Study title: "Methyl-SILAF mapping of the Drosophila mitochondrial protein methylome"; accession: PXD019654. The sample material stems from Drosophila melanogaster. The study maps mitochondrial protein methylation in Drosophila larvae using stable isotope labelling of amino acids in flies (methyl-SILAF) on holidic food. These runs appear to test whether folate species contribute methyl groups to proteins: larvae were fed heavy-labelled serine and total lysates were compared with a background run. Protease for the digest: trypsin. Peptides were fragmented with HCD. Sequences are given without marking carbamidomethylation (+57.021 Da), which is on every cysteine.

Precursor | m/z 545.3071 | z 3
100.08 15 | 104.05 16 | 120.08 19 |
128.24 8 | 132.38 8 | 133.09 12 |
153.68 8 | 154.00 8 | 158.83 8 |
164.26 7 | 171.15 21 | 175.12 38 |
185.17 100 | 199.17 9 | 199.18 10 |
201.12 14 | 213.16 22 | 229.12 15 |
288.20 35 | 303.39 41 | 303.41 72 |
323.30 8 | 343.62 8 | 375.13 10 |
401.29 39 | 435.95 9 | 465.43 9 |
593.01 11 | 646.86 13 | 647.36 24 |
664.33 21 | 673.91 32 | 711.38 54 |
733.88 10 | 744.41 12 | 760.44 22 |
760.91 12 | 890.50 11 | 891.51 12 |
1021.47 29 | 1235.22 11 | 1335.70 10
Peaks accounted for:
104.05 Imm-M
175.12 y1
185.17 a2
201.12 internal-DL-CO
213.16 b2
229.12 internal-DL
288.20 y2
401.29 y3
647.36 y5
664.33 b6
711.38 y12(2+)
760.44 y6
760.91 y13(2+)
Possible peptides:
1. IVEVSNPIIMDLLR with a sodium ion in place of a proton (+21.982 Da) (unlocalised): very likely, 90%
From protein: Lon protease homolog, mitochondrial (Lon, Q7KUT2)
Protein's organism: Drosophila melanogaster